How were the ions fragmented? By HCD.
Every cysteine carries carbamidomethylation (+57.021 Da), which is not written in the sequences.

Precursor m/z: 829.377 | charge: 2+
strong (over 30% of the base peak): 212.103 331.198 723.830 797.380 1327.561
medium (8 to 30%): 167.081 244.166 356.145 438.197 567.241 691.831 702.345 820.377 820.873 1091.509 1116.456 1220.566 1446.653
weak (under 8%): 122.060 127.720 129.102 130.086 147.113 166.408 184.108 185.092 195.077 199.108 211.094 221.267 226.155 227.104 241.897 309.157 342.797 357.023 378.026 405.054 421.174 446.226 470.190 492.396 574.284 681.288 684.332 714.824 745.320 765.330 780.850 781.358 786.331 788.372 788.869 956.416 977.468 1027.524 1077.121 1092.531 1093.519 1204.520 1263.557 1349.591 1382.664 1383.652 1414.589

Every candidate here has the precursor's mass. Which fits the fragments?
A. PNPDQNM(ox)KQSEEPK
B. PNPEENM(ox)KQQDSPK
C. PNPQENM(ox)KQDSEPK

B fits best.

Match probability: 99%
Fragment ions: {"129.102": "y1-H2O", "130.086": "y1-NH3", "147.113": "y1", "167.081": "int. SP-H2O", "184.108": "a2", "185.092": "int. SP", "195.077": "b2-NH3", "199.108": "int. PE-CO", "212.103": "b2", "226.155": "y2-H2O", "227.104": "int. PE", "244.166": "y2", "309.157": "b3", "331.198": "y3", "356.145": "int. PEE", "421.174": "b4-NH3", "438.197": "b4", "446.226": "y4", "470.190": "b8-NH3 2+", "567.241": "b5", "574.284": "y5", "681.288": "b6", "684.332": "y6-H2O", "691.831": "y12-CH4SO 2+", "702.345": "y6", "714.824": "y12-H2O 2+", "723.830": "y12 2+", "745.320": "int. PEENM(ox)K", "780.850": "y13 2+", "781.358": "y13 2+ isotope", "797.380": "parent-CH4SO 2+", "820.377": "parent-H2O 2+", "820.873": "parent-NH3 2+", "956.416": "b8", "977.468": "y8", "1027.524": "y9-CH4SO", "1091.509": "y9", "1220.566": "y10", "1263.557": "b11-CH4SO", "1327.561": "b11", "1349.591": "y11", "1382.664": "y12-CH4SO", "1414.589": "b12", "1446.653": "y12"}